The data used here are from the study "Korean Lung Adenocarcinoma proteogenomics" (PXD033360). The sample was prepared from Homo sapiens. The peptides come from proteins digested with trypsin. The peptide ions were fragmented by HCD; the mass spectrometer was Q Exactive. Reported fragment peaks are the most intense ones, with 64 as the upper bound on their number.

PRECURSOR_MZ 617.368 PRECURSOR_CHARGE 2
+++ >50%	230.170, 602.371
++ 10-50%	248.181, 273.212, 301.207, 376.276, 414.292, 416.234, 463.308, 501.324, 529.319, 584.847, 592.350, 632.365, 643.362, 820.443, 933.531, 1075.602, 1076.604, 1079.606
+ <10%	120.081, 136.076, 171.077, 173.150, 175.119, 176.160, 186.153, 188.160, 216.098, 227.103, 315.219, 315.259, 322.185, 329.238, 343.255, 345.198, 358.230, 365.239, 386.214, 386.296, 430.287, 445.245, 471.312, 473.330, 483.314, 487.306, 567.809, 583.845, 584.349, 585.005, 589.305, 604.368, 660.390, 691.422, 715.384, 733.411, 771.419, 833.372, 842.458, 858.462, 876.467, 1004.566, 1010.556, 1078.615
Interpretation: [TMT6plex]-ALSMPEK[TMT6plex] (confidence 98%)
Modifications: a TMT 6/10/11-plex tag on the N-terminus and a TMT 6/10/11-plex tag on K7; Share of listed intensity explained: 52%; Bonds covered: 5 of 6
Peak annotations: whole tag at 230.170, a1 at 273.212, b1 at 301.207, y1 at 376.276, a2 at 386.296, b2 at 414.292, a3 at 473.330, b3-H2O at 483.314, y2-H2O at 487.306, b3 at 501.324, y3 at 602.371, a4 at 604.368, b4 at 632.365, y4 at 733.411, y5 at 820.443, b6 at 858.462, y6 at 933.531